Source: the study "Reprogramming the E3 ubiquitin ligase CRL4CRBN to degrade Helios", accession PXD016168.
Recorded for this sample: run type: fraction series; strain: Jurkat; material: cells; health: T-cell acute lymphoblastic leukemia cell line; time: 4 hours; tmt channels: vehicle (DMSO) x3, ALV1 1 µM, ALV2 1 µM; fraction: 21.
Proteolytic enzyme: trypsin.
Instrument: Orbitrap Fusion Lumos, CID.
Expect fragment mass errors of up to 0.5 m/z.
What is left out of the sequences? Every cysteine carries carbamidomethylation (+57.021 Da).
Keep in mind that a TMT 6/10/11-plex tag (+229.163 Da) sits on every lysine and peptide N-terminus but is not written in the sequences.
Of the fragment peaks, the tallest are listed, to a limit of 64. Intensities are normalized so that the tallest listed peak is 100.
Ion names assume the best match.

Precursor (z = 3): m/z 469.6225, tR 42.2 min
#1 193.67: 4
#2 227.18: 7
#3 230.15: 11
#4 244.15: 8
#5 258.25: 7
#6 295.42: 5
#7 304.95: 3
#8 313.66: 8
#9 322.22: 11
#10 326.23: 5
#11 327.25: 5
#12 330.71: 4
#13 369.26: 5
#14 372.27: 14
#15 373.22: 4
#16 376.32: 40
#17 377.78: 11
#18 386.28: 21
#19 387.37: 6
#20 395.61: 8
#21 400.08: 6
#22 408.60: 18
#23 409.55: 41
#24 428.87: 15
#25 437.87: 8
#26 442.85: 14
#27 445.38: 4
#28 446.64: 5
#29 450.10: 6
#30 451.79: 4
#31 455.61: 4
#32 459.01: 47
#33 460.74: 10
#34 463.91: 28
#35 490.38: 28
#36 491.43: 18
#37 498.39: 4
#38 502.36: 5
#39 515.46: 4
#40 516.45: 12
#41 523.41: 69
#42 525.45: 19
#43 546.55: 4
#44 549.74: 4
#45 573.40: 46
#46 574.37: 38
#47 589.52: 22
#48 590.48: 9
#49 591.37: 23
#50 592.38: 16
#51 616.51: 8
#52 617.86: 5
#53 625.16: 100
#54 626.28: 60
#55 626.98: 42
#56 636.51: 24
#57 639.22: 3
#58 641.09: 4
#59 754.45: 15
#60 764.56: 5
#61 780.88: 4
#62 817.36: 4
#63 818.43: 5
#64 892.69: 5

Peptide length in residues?
Residue count: 7.

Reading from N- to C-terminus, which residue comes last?
Lysine (K)

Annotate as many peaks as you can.
m/z 322.22: b3 2+
m/z 376.32: y1
m/z 386.28: b1 or b4 2+
m/z 442.85: b5 2+
m/z 463.91: precursor-H2O 3+
m/z 498.39: b2-NH3
m/z 515.46: b2
m/z 516.45: b6 2+
m/z 523.41: y2
m/z 636.51: y3
m/z 764.56: y4
m/z 892.69: y5

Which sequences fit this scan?
REQQLFK (confidence 99%)

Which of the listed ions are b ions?
b2, b3, b5 and b6.